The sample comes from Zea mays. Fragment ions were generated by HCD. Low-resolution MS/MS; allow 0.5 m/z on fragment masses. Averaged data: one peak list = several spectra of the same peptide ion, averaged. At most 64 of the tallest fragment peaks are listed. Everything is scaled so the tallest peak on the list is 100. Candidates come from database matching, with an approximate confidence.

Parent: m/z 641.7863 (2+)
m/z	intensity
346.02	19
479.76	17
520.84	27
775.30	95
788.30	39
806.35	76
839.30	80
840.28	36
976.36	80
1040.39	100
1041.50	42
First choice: LESM(ox)EPC(cam)SSVK (possible)
Matched peaks:
* 520.84 = y9 2+
* 806.35 = y7
* 1040.39 = y9
* 1041.50 = y9 isotope